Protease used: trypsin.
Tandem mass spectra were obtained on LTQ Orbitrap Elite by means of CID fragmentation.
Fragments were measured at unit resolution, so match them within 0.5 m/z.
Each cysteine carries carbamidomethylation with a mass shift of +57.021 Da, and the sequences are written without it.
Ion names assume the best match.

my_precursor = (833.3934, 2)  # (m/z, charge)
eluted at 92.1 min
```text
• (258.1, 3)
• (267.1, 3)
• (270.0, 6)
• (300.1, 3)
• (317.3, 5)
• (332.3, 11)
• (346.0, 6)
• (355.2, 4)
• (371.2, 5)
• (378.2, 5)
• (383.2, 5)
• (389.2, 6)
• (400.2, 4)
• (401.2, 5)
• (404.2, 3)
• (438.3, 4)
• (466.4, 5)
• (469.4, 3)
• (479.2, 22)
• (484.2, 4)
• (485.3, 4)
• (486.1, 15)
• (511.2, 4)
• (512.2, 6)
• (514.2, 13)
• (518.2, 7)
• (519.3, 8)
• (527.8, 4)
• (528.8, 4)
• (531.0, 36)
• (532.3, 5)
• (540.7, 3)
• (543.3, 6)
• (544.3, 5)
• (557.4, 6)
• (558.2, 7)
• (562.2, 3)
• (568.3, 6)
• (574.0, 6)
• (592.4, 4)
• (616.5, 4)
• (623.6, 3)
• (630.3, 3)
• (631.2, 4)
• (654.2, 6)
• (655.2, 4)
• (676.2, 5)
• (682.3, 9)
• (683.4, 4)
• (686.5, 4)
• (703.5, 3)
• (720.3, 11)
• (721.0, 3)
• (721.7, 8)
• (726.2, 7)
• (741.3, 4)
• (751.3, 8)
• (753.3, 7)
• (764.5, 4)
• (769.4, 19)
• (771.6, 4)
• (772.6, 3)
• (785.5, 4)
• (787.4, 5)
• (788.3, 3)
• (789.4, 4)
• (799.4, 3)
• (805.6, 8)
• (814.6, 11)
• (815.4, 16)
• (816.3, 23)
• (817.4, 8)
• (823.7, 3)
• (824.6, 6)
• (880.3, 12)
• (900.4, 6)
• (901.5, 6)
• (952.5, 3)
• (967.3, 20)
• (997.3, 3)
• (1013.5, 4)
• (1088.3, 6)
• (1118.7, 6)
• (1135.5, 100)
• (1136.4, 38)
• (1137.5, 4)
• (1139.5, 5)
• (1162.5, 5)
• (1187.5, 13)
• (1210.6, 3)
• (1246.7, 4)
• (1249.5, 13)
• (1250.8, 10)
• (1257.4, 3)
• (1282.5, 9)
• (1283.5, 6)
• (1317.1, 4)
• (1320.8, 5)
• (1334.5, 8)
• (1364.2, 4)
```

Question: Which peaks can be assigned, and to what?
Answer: 479.2 [y4], 592.4 [y5], 720.3 [y6], 880.3 [y7], 967.3 [y8], 1135.5 [y10], 1249.5 [y11], 346.0 [b3], 531.0 [b5], 1187.5 [b11], 1334.5 [b12], 258.1 [y2-NH3], 514.2 [b5-NH3], 682.3 [b7-NH3], 769.4 [b8-NH3], 683.4 [b7-NH3 isotope], 1136.4 [y10 isotope]

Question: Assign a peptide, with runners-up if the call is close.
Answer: VDMANPASCQLFGQK
Certainty: confident

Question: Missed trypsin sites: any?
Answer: Missed cleavages: none.

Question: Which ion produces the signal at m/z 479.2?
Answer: The ion y4 gives the peak at m/z 479.2; it corresponds to the last 4 residues (FGQK), charge 1+.

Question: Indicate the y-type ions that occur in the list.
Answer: y4, y5, y6, y7, y8, y10 and y11.